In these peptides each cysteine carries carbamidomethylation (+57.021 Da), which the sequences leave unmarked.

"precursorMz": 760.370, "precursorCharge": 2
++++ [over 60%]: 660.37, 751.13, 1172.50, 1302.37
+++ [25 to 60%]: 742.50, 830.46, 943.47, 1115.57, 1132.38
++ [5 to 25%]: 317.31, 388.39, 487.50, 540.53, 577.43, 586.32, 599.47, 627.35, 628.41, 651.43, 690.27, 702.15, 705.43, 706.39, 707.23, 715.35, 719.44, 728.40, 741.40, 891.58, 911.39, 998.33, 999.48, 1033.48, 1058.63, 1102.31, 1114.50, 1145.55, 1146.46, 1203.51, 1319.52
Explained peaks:
* 317.31 = y3
* 388.39 = y4
* 487.50 = y5
* 577.43 = b6
* 586.32 = y6
* 651.43 = y13-18^2
* 660.37 = y13^2
* 690.27 = b7
* 715.35 = y7
* 751.13 = parent-18^2
* 830.46 = y8
* 943.47 = y9
* 1033.48 = b10
* 1058.63 = y10
* 1114.50 = b11-18
* 1115.57 = y11
* 1132.38 = b11
* 1172.50 = y12
* 1203.51 = b12
* 1302.37 = b13
* 1319.52 = y13
ID: AEM(ox)GGDLDEVVAVAK
Estimated probability: 0.99
Could also be: nothing close
Modifications: oxidation on M3
Calculated monoisotopic mass: 1518.7236 Da
Matched intensity: 67%

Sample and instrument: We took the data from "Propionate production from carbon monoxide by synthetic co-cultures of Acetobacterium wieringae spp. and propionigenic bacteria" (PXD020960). The study's record names Acetobacterium wieringae and Anaerotignum neopropionicum DSM 3847. Sample details: strain: Acetobacterium wieringae strain JM + Anaerotignum neopropionicum DSM 3847; material: cell pellet; treatment: carbon monoxide with 20 mM acetate; medium: basal medium with 1 mM formate, 0.1 g/L yeast extract, 20 mM acetate, CO/N2/CO2 (50:30:20) headspace; time: day 15; extract: SDS lysate, in-gel trypsin digest; fraction: gel slice 1. Digestion enzyme: trypsin. These are CID spectra acquired on LTQ Orbitrap. Fragment masses are of low resolution, good to about 0.5 m/z.